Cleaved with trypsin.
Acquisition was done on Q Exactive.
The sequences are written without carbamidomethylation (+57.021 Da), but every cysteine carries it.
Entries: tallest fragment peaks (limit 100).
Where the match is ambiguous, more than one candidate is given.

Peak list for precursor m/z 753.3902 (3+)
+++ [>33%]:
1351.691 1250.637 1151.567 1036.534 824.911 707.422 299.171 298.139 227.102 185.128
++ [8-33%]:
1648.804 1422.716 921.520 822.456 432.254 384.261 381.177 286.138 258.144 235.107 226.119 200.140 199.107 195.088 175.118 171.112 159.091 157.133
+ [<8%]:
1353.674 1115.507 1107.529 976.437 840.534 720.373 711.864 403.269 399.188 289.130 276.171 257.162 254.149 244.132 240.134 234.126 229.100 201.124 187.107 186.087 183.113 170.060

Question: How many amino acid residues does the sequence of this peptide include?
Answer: Residues: 21.

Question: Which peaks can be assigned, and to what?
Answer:
| m/z | ion |
|---|---|
| 299.171 | b3 |
| 1151.567 | y10 |
| 824.911 | y15^2 |
| 185.128 | b2 |
| 707.422 | b7 |
| 227.102 | internal-PE |
| 298.139 | internal-PEA |
| 1250.637 | y11 |
| 1351.691 | y12 |
| 1036.534 | y9 |
| 199.107 | internal-PT |
| 921.520 | y8 |
| 1422.716 | y13 |
| 171.112 | internal-PT-28 |
| 822.456 | y7 |
| 175.118 | y1 |
| 157.133 | a2 |
| 432.254 | y4 |
| 1648.804 | y15 |
| 258.144 | internal-GVT |
| 399.188 | internal-TPEA |
| 711.864 | y13^2 |
| 240.134 | internal-GVT-18 |
| 201.124 | internal-TV |
| 276.171 | y2 |
| 183.113 | internal-TV-18 |
| 186.087 | internal-AN |

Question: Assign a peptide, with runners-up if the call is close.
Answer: LANIPTPEATVDDVDFKGVTR, 99%

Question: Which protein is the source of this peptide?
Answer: Desiccation-related protein At2g46140 (At2g46140, O82355), residues 31 to 51 (other genes whose proteins hold it: 1).

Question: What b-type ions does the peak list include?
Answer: b2, b3 and b7.